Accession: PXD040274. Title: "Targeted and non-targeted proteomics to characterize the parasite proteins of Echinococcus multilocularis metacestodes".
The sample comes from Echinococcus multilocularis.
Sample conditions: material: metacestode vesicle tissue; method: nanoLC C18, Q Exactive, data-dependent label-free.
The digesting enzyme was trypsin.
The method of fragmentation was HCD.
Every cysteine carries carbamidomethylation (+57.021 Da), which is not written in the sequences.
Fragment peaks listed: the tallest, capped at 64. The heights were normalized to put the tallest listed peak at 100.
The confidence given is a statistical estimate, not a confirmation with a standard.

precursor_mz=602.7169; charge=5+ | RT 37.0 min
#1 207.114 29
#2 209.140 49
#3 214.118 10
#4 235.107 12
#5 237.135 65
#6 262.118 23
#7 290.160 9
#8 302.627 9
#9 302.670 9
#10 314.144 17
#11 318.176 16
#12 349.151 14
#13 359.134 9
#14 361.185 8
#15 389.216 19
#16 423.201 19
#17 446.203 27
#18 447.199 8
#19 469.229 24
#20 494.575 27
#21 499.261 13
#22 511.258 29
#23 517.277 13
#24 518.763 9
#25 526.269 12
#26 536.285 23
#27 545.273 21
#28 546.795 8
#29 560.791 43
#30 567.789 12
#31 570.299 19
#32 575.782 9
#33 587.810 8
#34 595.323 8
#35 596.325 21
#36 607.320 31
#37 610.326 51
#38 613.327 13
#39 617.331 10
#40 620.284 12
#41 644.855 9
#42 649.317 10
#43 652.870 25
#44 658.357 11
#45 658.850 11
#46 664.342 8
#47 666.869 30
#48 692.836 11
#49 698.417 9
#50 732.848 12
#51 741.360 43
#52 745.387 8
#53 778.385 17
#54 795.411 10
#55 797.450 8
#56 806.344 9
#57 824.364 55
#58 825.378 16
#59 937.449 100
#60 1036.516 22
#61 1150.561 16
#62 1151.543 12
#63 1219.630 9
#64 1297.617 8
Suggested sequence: HVADLAGNKDVVLPVPSFNVLN(-nh3)GGSHAGNK - 0.70
Neutral mass: 3008.548 Da
Fragment ions:
- SF-CO internal, 207.114
- a2, 209.140
- NV internal, 214.118
- SF internal, 235.107
- b2, 237.135
- FN internal, 262.118
- b3-H2O, 290.160
- y3, 318.176
- SFN internal, 349.151
- FNV internal, 361.185
- y4, 389.216
- b4, 423.201
- PSFN internal, 446.203
- y10++, 469.229
- y15+++, 494.575
- b10++, 511.258
- y11++, 518.763
- y5, 526.269
- b5, 536.285
- PSFNV internal, 545.273
- b11++, 560.791
- y12++, 575.782
- b6, 607.320
- b12++, 610.326
- y13++, 649.317
- b13-NH3++, 658.357
- b7, 664.342
- b13++, 666.869
- y14++, 692.836
- y15-NH3++, 732.848
- y15++, 741.360
- b8, 778.385
- y9-H2O, 806.344
- y9, 824.364
- y10, 937.449
- y11, 1036.516
- y12, 1150.561
- b12, 1219.630
- y13, 1297.617